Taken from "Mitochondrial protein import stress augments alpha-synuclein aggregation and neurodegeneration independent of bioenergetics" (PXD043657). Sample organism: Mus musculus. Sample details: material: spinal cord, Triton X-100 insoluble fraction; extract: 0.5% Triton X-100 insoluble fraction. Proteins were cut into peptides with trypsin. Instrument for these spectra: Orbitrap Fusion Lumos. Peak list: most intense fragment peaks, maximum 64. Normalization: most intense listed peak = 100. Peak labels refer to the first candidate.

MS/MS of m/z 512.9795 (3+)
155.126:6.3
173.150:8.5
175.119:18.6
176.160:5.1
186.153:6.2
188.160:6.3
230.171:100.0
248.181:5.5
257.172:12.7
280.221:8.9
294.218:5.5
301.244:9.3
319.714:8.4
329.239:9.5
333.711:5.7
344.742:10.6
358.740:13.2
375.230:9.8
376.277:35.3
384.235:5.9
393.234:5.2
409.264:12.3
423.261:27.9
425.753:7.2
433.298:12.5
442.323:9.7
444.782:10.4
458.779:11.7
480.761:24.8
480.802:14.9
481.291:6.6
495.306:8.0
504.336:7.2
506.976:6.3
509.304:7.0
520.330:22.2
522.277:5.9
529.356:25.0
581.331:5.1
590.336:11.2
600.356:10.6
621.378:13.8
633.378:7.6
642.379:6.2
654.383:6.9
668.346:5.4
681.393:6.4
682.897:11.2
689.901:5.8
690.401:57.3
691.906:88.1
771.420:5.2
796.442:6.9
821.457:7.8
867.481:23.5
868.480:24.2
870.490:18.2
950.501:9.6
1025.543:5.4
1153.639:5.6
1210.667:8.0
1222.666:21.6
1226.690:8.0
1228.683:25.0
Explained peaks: 376.277 y1 | 433.298 y2 | 520.330 y3 | 621.378 y4 | 821.457 y6 | 950.501 y7 | 294.218 b1++ | 358.740 b2++ | 423.261 b3++ | 458.779 b4++ | 509.304 b5++ | 581.331 b7++ | 506.976 p-H2O+++ | 230.171 whole tag
Proposed peptide: (tmt)-K(tmt)EEATSGK(tmt), 0.99
Explained intensity: 30% | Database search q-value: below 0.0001 | Precursor neutral mass: 1535.917 Da